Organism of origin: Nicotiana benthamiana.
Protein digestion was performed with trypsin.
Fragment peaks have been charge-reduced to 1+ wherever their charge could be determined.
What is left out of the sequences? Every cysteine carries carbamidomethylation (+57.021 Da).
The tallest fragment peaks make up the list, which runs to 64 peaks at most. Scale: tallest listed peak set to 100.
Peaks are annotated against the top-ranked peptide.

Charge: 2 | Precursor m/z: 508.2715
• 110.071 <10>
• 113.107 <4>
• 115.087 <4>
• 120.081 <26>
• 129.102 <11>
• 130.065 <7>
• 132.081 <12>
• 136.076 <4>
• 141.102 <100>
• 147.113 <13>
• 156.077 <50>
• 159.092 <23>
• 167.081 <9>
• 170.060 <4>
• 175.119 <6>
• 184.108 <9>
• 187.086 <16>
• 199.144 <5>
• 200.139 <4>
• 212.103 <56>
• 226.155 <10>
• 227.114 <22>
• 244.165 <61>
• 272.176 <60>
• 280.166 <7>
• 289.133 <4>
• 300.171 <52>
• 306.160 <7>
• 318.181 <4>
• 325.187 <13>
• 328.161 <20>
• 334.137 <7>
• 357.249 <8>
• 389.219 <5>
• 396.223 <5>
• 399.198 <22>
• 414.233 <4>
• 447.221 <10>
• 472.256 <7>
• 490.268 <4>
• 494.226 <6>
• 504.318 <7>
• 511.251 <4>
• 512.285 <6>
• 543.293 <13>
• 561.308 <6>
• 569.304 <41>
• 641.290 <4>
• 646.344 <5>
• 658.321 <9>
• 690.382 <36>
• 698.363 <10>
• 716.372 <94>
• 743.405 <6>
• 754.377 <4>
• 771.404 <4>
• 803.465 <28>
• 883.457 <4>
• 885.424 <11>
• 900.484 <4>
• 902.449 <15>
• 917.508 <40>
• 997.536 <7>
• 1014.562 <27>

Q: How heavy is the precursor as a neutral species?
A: 1014.528 Da = 2 × (m/z − 1.00728).

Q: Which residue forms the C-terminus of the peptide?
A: H, that is, histidine.

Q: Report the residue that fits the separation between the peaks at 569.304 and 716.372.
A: Here the gap is 147.068, a match for phenylalanine (F) with its residue mass of 147.068.

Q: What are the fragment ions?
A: 110.071 [imm(H)] | 120.081 [imm(F)] | 156.077 [y(1)+] | 159.092 [imm(W)] | 227.114 [y(2)+] | 272.176 [a(2)+] | 300.171 [b(2)+] | 318.181 [int(FGI)] | 328.161 [y(3)+] | 389.219 [int(FGIA)] | 399.198 [y(4)+] | 512.285 [y(5)+] | 569.304 [y(6)+] | 698.363 [y(7)-H2O+] | 716.372 [y(7)+] | 902.449 [y(8)+]

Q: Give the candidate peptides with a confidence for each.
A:
  IWFGIATAH	very strong

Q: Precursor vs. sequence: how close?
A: A theoretical m/z of 508.2716 puts the error at -0.2 ppm.

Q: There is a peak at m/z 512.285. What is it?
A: Ion: y(5)+. m/z: 512.285. Corresponds to the last 5 residues (IATAH), charge 1+.

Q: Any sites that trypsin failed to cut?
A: No site was missed.